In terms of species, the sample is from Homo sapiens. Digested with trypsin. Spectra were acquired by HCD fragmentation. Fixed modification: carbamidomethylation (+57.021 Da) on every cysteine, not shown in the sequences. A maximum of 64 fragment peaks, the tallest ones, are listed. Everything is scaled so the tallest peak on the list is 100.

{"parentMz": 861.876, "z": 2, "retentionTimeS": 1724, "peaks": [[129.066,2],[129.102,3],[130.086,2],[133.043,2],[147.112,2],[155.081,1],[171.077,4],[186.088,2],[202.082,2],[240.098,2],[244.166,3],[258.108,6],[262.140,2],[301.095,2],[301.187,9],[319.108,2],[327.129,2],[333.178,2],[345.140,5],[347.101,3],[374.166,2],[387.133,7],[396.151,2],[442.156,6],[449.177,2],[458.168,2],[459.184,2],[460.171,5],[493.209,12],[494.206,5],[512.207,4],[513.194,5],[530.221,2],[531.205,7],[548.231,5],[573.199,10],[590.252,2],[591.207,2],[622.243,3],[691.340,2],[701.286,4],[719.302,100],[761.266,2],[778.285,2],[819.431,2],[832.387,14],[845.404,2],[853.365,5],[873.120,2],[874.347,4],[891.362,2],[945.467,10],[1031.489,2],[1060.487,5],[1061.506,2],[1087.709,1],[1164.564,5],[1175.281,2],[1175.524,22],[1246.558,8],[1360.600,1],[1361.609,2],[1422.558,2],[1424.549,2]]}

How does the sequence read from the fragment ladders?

The precursor appears at m/z 861.876 with charge 2+; its neutral mass is 1721.737 Da.

From the C-terminus, the y series, with water plus one proton (19.018) as its origin:
y1 147.112: +128.094 = K
y2 262.140: +115.028 = D
y3 333.178: +71.038 = A
y4 493.209: +160.031 = C(+57.02)
y5 622.243: +129.034 = E
y6 719.302: +97.059 = P
y7 832.387: +113.085 = L/I
y8 945.467: +113.080 = L/I
y9 1060.487: +115.020 = D
y10 1175.524: +115.037 = a gap consistent with D
y11 1246.558: +71.034 = A
y12 1360.600: +114.042 = N
End of the y ladder to MH+: 362.14 = residues not identified by this step

The b ions, taken from the N-terminus, build up from a proton (1.007):
b ion 548.231: +547.224 = residues not identified by this step
b ion 778.285: +230.054 = a gap consistent with D + D
b ion 891.362: +113.077 = L/I

These singly charged ions give only part of the sequence: <gap 362.14>NA<gap 115.037>DLLPECADK. Read L as L or I.

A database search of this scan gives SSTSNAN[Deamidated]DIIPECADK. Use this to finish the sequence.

SSTS weighs 362.144, for the gap of 362.14.
N[Deamidated] weighs 115.027, for the gap of 115.037.
The whole peptide comes to 1721.741 Da, against 1721.737 measured.

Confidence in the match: 0.99
Identified fragments:
y1-H2O: 129.10
y1-NH3: 130.09
C(cam) immonium: 133.04
y1: 147.11
internal NA: 186.09
internal SN: 202.08
b3-H2O: 258.11
y2: 262.14
y3: 333.18
b4-H2O: 345.14
internal CAD: 347.10
internal TSNA: 374.17
internal PEC: 387.13
internal PECA: 458.17
b5-H2O: 459.18
b5-NH3: 460.17
y4: 493.21
b6-H2O: 530.22
b6-NH3: 531.21
b6: 548.23
internal PECAD: 573.20
y5: 622.24
y6-H2O: 701.29
y6: 719.30
b8-NH3: 761.27
b8: 778.29
y7: 832.39
precursor-NH3 2+: 853.37
b9-NH3: 874.35
b9: 891.36
y8: 945.47
y9: 1060.49
y10: 1175.52
y11: 1246.56
y12: 1360.60
y12 isotope: 1361.61